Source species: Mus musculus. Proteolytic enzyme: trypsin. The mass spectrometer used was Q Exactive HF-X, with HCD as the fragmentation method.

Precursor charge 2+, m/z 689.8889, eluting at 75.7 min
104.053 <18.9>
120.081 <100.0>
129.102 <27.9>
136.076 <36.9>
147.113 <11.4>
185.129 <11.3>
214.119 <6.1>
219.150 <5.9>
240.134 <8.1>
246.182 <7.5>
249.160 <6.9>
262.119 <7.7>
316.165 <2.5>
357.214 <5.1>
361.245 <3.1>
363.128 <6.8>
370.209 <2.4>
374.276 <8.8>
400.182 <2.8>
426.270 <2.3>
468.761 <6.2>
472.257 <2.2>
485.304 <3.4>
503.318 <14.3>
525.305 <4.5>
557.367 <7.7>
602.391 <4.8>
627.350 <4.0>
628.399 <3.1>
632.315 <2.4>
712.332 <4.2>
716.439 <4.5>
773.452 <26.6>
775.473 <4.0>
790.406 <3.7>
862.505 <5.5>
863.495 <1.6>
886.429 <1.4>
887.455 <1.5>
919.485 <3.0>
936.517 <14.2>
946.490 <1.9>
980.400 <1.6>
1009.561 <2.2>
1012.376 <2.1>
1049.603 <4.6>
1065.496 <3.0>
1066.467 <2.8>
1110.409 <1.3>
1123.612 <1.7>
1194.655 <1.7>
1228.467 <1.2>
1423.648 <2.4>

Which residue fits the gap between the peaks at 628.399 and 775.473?
The spacing of 147.074 matches phenylalanine (F), whose residue mass is 147.068.

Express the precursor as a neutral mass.
1377.763 Da, obtained as 2 × (m/z − 1.00728).

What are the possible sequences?
LAANFSFAPVTKL
Confidence: secure, 99%
Alternatives: none in contention

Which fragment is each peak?
120.081 = Imm-F | 185.129 = b2 | 557.367 = y5 | 862.505 = y8 | 775.473 = y7 | 361.245 = y3 | 628.399 = y6 | 316.165 = int. FAP | 370.209 = b4 | 426.270 = int. PVTK | 1123.612 = y10 | 1194.655 = y11

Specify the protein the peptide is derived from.
Meiosis regulator and mRNA stability factor 1 (Marf1, Q8BJ34), residues 1718 to 1730.